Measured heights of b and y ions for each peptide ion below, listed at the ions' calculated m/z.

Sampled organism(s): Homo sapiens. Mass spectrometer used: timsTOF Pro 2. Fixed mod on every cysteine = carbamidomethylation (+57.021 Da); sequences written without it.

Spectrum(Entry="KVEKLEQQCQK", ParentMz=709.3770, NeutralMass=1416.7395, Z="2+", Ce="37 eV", peaks={435.20: (100, "y3"), 563.26: (74, "y4"), 820.36: (82, "y6"), 933.45: (17, "y7"), 1061.54: (42, "y8"), 1190.58: (62, "y9")})

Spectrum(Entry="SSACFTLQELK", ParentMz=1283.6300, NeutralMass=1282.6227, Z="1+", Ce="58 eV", peaks={389.24: (72, "y3"), 517.30: (100, "y4"), 553.21: (22, "b5"), 630.38: (41, "y5"), 767.34: (21, "b7"), 895.40: (26, "b8"), 1024.44: (72, "b9"), 1038.53: (22, "y8"), 1137.52: (41, "b10"), 1196.60: (27, "y10")})

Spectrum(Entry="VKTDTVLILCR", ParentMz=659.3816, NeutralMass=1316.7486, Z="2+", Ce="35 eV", peaks={228.17: (7, "b2"), 329.22: (49, "b3"), 335.15: (41, "y2"), 444.25: (39, "b4"), 448.23: (75, "y3"), 545.29: (19, "b5"), 561.32: (83, "y4"), 644.36: (34, "b6"), 674.40: (99, "y5"), 757.45: (14, "b7"), 773.47: (9, "y6"), 870.53: (26, "b8"), 874.52: (30, "y7"), 983.61: (7, "b9"), 989.54: (95, "y8"), 1090.59: (100, "y9"), 1218.69: (15, "y10")})